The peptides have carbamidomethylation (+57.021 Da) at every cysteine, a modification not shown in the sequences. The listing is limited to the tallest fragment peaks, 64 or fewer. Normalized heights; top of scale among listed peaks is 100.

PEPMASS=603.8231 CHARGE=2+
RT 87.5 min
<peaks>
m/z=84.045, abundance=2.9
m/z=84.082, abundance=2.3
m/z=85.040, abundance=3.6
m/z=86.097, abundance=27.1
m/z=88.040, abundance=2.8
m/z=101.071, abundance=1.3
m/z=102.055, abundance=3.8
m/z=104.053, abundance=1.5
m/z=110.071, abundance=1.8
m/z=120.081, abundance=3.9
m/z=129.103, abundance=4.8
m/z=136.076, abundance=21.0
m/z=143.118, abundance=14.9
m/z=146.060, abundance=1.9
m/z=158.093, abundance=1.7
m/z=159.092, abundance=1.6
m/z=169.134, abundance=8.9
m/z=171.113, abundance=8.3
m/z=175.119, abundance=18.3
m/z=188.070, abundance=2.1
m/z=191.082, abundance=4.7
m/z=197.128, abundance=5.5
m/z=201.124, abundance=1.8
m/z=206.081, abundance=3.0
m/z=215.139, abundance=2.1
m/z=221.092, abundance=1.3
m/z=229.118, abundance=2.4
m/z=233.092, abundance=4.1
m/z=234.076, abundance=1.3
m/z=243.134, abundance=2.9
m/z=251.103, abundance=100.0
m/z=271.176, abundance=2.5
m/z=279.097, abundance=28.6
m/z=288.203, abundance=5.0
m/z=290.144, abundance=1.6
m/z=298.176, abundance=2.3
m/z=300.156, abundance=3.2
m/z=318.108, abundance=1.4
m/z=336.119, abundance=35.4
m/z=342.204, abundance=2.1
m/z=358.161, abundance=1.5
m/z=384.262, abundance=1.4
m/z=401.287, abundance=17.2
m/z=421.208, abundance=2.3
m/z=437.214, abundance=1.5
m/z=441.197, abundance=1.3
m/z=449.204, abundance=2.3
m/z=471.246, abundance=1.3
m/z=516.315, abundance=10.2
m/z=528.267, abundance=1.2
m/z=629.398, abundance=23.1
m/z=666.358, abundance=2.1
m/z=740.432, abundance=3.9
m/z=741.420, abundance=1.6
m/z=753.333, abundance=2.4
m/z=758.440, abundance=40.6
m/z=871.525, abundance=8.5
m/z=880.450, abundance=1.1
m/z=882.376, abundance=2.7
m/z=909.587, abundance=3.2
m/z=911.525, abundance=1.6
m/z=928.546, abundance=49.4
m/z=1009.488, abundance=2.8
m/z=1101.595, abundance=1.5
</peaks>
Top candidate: DYGLELDLLR, 99%
Modified residues: none | Calculated monoisotopic mass: 1205.6292 Da | Protein: UDP-glucose 6-dehydrogenase (MXAN_1048, Q1DDG4) | Protein positions: 275-284 | Species: Myxococcus xanthus | Precursor neutral mass: 1205.632 Da | Order not fixed by the main ion series: D1-Y2
What each peak is: [(84.045, "E-18 immonium"), (86.097, "L/I immonium"), (88.040, "a1"), (102.055, "E immonium"), (136.076, "Y immonium"), (158.093, "y1-17"), (175.119, "y1"), (201.124, "int. LD-28"), (215.139, "int. LE-28"), (221.092, "int. YG"), (229.118, "int. LD"), (243.134, "int. LE"), (251.103, "a2"), (271.176, "y2-17"), (279.097, "b2"), (288.203, "y2"), (318.108, "b3-18"), (336.119, "b3"), (342.204, "int. LDL"), (358.161, "int. ELD"), (384.262, "y3-17"), (401.287, "y3"), (421.208, "a4"), (449.204, "b4"), (471.246, "int. LELD"), (516.315, "y4"), (629.398, "y5"), (740.432, "y6-18"), (741.420, "y6-17"), (758.440, "y6"), (871.525, "y7"), (911.525, "y8-17"), (928.546, "y8")]
Apparently also in the isolation window: GLETTLDVVEGMQFDR [z=3] - b2 171.113, y2 290.144, b3 300.156, y3 437.214, y6 753.333, y7 882.376

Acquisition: Sample source (organism): Myxococcus xanthus DK 1622. Sample conditions: strain: DK1622 derivative. Proteins were proteolysed with trypsin. Note that the instrument was Q Exactive.